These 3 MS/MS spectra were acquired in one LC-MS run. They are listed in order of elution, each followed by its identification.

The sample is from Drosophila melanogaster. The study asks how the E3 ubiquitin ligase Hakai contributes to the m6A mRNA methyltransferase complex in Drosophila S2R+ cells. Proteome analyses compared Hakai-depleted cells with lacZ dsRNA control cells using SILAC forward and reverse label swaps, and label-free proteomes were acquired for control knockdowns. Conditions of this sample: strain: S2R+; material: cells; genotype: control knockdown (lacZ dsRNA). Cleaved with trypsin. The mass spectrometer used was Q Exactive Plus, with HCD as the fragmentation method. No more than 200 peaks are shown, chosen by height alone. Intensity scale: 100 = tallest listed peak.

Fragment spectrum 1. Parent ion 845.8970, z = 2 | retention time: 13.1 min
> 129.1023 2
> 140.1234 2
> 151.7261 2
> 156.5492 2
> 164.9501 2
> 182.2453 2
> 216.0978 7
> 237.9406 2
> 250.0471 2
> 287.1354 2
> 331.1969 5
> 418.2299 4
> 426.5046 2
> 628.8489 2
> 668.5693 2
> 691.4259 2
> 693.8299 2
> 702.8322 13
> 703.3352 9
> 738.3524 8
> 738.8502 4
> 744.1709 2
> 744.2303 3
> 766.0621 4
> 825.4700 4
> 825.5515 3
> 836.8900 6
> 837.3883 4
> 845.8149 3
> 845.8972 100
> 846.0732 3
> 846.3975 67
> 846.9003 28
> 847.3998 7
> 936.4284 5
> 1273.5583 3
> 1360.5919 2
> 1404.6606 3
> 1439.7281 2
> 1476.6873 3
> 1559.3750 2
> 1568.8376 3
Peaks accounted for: 331.1969 y3; 418.2299 y4; 936.4284 y9; 1404.6606 y13; 702.8322 y13^2; 738.3524 y14^2; 216.0978 b2; 287.1354 b3; 1273.5583 b12; 1360.5919 b13; 129.1023 y1-H2O; 693.8299 y13-H2O^2; 836.8900 precursor-H2O^2; 845.8972 precursor^2; 703.3352 y13^2+i; 738.8502 y14^2+i; 837.3883 precursor-H2O^2+i; 846.3975 precursor^2+i; 846.9003 precursor^2+2i; 847.3998 precursor^2+3i
Shortlist:
- SQAPDKQTNSSESPSK 0.90
PTMs: none | Precursor error: -0.7 ppm | Share of listed intensity explained: 85% | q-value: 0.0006 | Observed mass: 1689.779 Da

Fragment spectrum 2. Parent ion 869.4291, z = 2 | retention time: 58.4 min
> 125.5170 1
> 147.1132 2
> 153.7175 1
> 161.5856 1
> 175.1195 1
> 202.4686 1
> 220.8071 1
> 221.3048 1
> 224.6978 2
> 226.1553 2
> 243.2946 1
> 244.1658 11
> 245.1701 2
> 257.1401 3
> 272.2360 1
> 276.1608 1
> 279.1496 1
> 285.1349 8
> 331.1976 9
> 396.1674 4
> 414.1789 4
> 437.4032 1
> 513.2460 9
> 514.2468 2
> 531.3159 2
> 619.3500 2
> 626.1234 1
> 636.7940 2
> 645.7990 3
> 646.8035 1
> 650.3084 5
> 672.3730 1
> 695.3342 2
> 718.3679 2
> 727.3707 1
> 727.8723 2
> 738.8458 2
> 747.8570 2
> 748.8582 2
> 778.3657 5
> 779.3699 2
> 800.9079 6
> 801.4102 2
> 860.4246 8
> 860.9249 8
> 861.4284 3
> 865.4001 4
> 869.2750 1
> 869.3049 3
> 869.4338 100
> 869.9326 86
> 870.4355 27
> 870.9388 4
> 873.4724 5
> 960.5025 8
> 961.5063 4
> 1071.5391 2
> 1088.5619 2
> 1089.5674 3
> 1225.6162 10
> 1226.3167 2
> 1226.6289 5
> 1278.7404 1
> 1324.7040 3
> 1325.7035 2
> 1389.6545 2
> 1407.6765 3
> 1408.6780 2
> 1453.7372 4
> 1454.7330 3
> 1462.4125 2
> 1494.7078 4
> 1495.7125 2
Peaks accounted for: 147.1132 y1; 244.1658 y2; 331.1976 y3; 531.3159 y5; 873.4724 y9; 960.5025 y10; 1088.5619 y11; 1225.6162 y12; 1324.7040 y13; 1453.7372 y14; 727.3707 y14^2; 800.9079 y15^2; 285.1349 b2; 414.1789 b3; 513.2460 b4; 650.3084 b5; 778.3657 b6; 865.4001 b7; 1407.6765 b13; 1494.7078 b14; 747.8570 b14^2; 226.1553 y2-H2O; 1071.5391 y11-NH3; 718.3679 y14-H2O^2; 396.1674 b3-H2O; 645.7990 b12-H2O^2; 1389.6545 b13-H2O; 695.3342 b13-H2O^2; 738.8458 b14-H2O^2; 257.1401 a2; 860.4246 precursor-H2O^2; 869.4338 precursor^2; 245.1701 y2+i; 514.2468 b4+i; 727.8723 y14^2+i; 779.3699 b6+i; 801.4102 y15^2+i; 860.9249 precursor-H2O^2+i; 861.4284 precursor-H2O^2+2i; 869.9326 precursor^2+i; 870.4355 precursor^2+2i; 870.9388 precursor^2+3i; 961.5063 y10+i; 1089.5674 y11+i; 1226.6289 y12+i; 1325.7035 y13+i; 1408.6780 b13+i; 1454.7330 y14+i; 1495.7125 b14+i
Shortlist:
- HFEVHQSPSASTVSPK 0.99
PTMs: none | Precursor error: -2.6 ppm | Share of listed intensity explained: 92% | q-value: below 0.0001 | Protein: LD15904p (pzg, Q9VP57) | Residues: 433-448 | Observed mass: 1736.844 Da

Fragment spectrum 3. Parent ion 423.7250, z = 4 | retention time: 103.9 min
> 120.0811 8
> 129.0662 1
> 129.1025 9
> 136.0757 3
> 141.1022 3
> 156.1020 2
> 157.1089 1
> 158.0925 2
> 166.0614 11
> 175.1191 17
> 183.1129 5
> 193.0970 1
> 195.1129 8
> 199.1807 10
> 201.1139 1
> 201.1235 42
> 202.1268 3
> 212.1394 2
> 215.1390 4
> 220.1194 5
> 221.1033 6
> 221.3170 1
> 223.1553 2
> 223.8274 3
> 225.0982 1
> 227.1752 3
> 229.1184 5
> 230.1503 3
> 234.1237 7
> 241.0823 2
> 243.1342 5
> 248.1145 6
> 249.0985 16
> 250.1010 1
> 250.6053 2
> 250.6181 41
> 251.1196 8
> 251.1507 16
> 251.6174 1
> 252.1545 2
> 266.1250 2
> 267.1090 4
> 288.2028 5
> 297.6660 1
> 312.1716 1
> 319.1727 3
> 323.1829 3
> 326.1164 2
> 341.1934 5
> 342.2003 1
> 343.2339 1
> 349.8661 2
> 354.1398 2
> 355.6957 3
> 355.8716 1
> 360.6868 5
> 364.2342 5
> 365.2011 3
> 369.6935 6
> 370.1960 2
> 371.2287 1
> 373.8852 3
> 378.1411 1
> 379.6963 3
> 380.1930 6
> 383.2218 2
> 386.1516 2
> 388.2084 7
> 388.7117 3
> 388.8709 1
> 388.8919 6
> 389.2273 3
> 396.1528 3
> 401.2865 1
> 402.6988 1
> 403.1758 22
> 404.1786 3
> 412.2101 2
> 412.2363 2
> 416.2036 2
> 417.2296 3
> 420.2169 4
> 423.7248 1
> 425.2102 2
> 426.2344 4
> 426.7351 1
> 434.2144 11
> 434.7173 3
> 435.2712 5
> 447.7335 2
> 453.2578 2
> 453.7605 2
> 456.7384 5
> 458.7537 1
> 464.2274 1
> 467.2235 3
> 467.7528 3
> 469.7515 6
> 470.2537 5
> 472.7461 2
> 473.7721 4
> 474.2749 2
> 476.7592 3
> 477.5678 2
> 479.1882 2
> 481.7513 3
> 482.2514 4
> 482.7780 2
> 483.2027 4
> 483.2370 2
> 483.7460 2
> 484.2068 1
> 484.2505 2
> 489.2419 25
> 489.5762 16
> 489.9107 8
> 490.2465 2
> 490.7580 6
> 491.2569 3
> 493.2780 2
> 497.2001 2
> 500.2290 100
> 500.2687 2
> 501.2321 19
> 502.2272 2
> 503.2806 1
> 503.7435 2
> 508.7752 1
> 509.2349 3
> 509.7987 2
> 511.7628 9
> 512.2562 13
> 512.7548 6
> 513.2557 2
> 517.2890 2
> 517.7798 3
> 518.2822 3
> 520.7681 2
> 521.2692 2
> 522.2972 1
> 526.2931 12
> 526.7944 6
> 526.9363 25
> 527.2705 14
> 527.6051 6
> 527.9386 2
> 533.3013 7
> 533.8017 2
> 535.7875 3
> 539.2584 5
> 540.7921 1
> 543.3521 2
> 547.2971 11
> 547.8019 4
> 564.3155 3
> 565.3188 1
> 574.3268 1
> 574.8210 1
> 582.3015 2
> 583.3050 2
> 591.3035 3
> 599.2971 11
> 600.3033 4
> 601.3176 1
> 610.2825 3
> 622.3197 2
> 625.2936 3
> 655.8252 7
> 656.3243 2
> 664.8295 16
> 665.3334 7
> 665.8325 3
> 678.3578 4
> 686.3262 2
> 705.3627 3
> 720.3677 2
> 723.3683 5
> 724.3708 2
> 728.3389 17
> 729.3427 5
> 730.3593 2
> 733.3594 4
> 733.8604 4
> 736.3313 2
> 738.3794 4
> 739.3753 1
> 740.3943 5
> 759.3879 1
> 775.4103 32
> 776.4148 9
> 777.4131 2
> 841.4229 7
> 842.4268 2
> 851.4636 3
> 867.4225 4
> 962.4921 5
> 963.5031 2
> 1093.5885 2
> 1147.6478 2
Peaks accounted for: 175.1191 y1; 403.1758 y2; 500.2290 y3; 250.6181 y3^2; 599.2971 y4; 728.3389 y5; 841.4229 y6; 535.7875 y8^2; 664.8295 y10^2; 733.3594 y11^2; 489.2419 y11^3; 526.9363 y12^3; 227.1752 b2; 364.2342 b3; 493.2780 b4; 622.3197 b5; 723.3683 b6; 851.4636 b7; 426.2344 b7^2; 482.7780 b8^2; 1093.5885 b9; 547.2971 b9^2; 365.2011 b9^3; 759.3879 b12^2; 157.1089 y1-H2O; 158.0925 y1-NH3; 386.1516 y2-NH3; 483.2027 y3-NH3; 412.2101 y6-H2O^2; 591.3035 y9-H2O^2; 655.8252 y10-H2O^2; 705.3627 b6-H2O; 417.2296 b7-H2O^2; 473.7721 b8-H2O^2; 199.1807 a2; 423.7248 precursor^4; 201.1235 internal EV-CO; 212.1394 internal TK-H2O; 215.1390 internal IE-CO; 223.1553 internal IH-CO; 229.1184 internal EV; 230.1503 internal TK; 243.1342 internal IE; 249.0985 internal HE-H2O; 251.1507 internal IH; 267.1090 internal HE; 326.1164 internal PC[Nethylmaleimide]; 342.2003 internal IEV; 343.2339 internal TKI; 371.2287 internal KIE; 378.1411 internal HEE-H2O; 380.1930 internal IHE; 396.1528 internal HEE; 497.2001 internal HEET; 509.2349 internal IHEE; 202.1268 internal EV-CO+i; 250.1010 internal HE-H2O+i; 251.1196 y3^2+i; 252.1545 internal IH+i; 404.1786 y2+i; 426.7351 b7^2+i; 474.2749 b8-H2O^2+i; 484.2068 y3-NH3+i; 489.5762 y11^3+i; 489.9107 y11^3+2i; 490.2465 y11^3+3i; 501.2321 y3+i; 527.2705 y12^3+i; 527.6051 y12^3+2i; 527.9386 y12^3+3i; 547.8019 b9^2+i; 600.3033 y4+i; 656.3243 y10-H2O^2+i; 665.3334 y10^2+i; 665.8325 y10^2+2i; 724.3708 b6+i; 729.3427 y5+i; 733.8604 y11^2+i; 842.4268 y6+i
Shortlist:
- IIHEETKIEVPC[Nethylmaleimide]R 0.99
PTMs: N-ethylmaleimide on C12 | Precursor error: -0.2 ppm | Share of listed intensity explained: 59% | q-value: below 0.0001 | Protein: Filamin-A (cher, Q9VEN1) | Residues: 778-790 | Observed mass: 1690.871 Da
Probable co-eluting peptide: SHEILFGYGSR/3 at m/z 422.55, with 225.0982 b2; 319.1727 y3; 354.1398 b3; 467.2235 b4; 539.2584 y5; 686.3262 y6